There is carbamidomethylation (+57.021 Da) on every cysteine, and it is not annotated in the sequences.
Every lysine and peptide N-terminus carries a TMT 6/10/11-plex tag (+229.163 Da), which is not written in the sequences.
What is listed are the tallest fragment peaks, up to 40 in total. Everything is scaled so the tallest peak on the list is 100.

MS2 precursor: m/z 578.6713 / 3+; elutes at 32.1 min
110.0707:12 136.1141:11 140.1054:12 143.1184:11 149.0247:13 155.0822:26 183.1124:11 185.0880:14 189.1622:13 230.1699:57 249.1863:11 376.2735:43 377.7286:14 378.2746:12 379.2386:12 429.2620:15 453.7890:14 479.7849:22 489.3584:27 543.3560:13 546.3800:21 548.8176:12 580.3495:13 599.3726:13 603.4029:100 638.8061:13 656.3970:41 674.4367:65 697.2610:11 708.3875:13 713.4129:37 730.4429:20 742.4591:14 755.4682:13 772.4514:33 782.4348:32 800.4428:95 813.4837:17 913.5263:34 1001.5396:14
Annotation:
376.2735 → y1 +K
489.3584 → y2 +L
546.3800 → y3 +G
603.4029 → y4 +G
674.4367 → y5 +A
429.2620 → b2 +AQ
599.3726 → b4 +LG
656.3970 → b5 +G
713.4129 → b6 +G
800.4428 → b7 +S
913.5263 → b8 +L
708.3875 → y13-18^2+
782.4348 → b7-18
772.4514 → a7
230.1699 → cleaved tag
Match: AQLGGGSLM[Oxidation]AGGLK
ID confidence: 0.99
Modifications: oxidation on M9
Theoretical neutral mass: 1732.9911 Da
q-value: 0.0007
Order taken from the database: A1-Q2, L3-G4

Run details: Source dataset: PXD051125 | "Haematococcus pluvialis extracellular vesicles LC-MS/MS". The study profiles the proteins of extracellular vesicles isolated from the culture medium of the microalga Haematococcus pluvialis at three growth stages (green vegetative motile, green nonmotile, red nonmotile cyst), grown under high light and sodium acetate stress. Two biological replicates per stage were TMT-labelled, pooled, and fractionated by HPLC before LC-MS/MS. Experimental condition: organism: Haematococcus pluvialis; material: extracellular vesicles from culture medium; treatment: high light (350 µmol/m2/s) and sodium acetate (45 mM) stress; extract: exosome protein extraction kit, tryptic peptides; method: TMT labelling, HPLC fractionation, LC-MS/MS. The peptides come from proteins digested with trypsin.